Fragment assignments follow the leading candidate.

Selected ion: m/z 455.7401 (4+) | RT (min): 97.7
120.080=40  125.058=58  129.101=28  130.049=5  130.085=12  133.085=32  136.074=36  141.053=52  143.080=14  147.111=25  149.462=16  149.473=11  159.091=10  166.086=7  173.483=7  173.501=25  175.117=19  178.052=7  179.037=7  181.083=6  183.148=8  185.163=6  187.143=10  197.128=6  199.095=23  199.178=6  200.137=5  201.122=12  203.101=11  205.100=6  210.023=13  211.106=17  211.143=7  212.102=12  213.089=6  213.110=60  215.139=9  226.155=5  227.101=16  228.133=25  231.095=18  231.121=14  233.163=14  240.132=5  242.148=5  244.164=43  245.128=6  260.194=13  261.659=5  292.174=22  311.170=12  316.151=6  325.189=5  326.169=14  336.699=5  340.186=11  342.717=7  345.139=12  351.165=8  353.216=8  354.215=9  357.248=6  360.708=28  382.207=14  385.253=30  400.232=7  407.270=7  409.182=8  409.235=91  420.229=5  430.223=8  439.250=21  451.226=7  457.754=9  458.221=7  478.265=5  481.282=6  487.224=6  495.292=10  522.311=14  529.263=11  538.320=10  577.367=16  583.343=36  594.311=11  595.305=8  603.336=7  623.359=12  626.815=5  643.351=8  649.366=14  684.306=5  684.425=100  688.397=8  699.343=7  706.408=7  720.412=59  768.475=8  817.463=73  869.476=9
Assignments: 175.117 -> y1 +R, 385.253 -> y3 +PI, 522.311 -> y4 +H, 261.659 -> y4++, 623.359 -> y5 +T, 720.412 -> y6 +P, 360.708 -> y6++, 817.463 -> y7 +P, 409.235 -> y7++, 143.080 -> b2 +AA, 345.139 -> b4 +SD, 458.221 -> b5 +I, 529.263 -> b6 +A, 400.232 -> y7-H2O++, 212.102 -> b3-H2O, 316.151 -> internal-SDI, 340.186 -> internal-ELP, 643.351 -> internal-PPTHPI
Peptide matches:
- AASDIAMTELPPTHPIR [very strong]
Modified residues: none
Molecular formula: C79H130N22O25S
Calculated monoisotopic mass: 1818.9298 Da
Explained intensity: 26%
Bonds covered: 10 of 16
From protein: 14-3-3 protein epsilon (Ywhae, P62259)
Position in protein: 154-170
Apparently also in the isolation window: APNVLASEPEIPK/3 at m/z 455.59, with 147.111 -> y1, 244.164 -> y2, 357.248 -> y3, 382.207 -> b4, 495.292 -> b5, 583.343 -> y5

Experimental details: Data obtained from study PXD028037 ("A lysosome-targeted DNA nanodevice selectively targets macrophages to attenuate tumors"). Organism(s): Mus musculus. The protein sample was treated with trypsin for digestion. Instrument = Orbitrap Fusion Lumos; fragmentation = HCD.